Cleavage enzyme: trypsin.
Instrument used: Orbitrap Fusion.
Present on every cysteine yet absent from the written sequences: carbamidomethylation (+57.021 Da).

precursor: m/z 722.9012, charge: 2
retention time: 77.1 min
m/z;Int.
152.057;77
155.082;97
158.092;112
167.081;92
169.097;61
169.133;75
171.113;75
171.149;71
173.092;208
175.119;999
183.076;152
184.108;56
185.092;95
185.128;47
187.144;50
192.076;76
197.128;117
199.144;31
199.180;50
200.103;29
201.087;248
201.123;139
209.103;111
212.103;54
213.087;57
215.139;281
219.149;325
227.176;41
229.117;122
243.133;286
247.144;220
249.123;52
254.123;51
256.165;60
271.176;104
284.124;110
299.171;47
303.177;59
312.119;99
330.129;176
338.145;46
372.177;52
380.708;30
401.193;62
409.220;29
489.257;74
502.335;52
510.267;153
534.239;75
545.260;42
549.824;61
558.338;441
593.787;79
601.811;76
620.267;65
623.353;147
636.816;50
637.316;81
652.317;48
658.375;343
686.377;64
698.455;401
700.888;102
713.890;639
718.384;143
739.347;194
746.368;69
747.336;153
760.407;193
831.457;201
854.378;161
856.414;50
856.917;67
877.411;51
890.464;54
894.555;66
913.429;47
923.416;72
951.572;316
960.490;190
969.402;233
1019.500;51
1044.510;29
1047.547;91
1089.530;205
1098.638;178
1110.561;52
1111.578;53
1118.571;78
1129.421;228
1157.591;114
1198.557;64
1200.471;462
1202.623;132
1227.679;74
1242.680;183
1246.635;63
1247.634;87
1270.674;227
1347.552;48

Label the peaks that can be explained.
175.119: y1; 502.335: y4; 698.455: y6; 558.338: y10 2+; 658.375: y12 2+; 201.087: b2; 330.129: b3; 747.336: b7; 1044.510: b10; 1157.591: b11; 1270.674: b12; 158.092: y1-NH3; 271.176: y2-NH3; 894.555: y8-NH3; 951.572: y9-NH3; 1098.638: y10-NH3; 549.824: y10-NH3 2+; 1227.679: y11-NH3; 183.076: b2-H2O; 312.119: b3-H2O; 173.092: a2; 1242.680: a12; 713.890: prec-H2O 2+

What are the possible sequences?
EAEFGGRPVTLLR, probability 0.99
Probably co-isolated: VFACDDSYWQR [z=2] - 247.144: b2; 303.177: y2; 489.257: y3; 652.317: y4; 739.347: y5; 854.378: y6; 969.402: y7; 1200.471: y9